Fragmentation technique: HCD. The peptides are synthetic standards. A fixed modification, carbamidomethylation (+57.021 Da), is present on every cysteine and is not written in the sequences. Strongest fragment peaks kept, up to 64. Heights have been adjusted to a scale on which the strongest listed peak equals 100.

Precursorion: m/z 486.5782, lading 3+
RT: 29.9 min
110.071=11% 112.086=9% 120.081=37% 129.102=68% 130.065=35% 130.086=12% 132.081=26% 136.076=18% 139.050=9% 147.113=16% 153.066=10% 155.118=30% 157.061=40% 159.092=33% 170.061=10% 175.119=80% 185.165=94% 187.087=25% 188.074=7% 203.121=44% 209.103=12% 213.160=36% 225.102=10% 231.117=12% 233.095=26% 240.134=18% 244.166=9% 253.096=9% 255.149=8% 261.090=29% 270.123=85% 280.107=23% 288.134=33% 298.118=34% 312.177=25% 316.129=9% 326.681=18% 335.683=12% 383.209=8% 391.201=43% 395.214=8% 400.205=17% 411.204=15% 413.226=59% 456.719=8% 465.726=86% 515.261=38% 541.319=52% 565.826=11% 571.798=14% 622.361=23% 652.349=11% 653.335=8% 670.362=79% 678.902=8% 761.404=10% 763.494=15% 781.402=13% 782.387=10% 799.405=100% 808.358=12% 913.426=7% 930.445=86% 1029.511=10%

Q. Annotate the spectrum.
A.
  175.119 y1
  312.177 y2
  413.226 y3
  541.319 y4
  670.362 y5
  335.683 y5^2
  799.405 y6
  400.205 y6^2
  930.445 y7
  465.726 y7^2
  1029.511 y8
  515.261 y8^2
  571.798 y9^2
  316.129 b2
  395.214 y3-H2O
  652.349 y5-H2O
  653.335 y5-NH3
  326.681 y5-H2O^2
  781.402 y6-H2O
  391.201 y6-H2O^2
  913.426 y7-NH3
  456.719 y7-H2O^2
  298.118 b2-H2O
  411.204 b3-H2O
  288.134 a2
  185.165 int(LV-CO)
  203.121 int(VM-CO)
  213.160 int(LV)
  231.117 int(VM)
  233.095 int(ME-CO)
  261.090 int(ME)
  110.071 Imm-H
  112.086 Imm-R-NH3
  159.092 Imm-W

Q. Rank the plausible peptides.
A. EWLVMEEKTHR
Reliability: 0.99

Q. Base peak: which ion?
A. Peak at m/z 799.405, assigned y6: the last 6 residues (EEKTHR), charge 1+.

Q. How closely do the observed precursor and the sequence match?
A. That is an error of -0.4 ppm, since the calculated m/z is 486.5784.

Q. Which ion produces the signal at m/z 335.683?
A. The m/z 335.683 peak is y5^2, meaning the last 5 residues (EKTHR), charge 2+.

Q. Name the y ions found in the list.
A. y1, y2, y3, y4, y5, y6, y7, y8 and y9.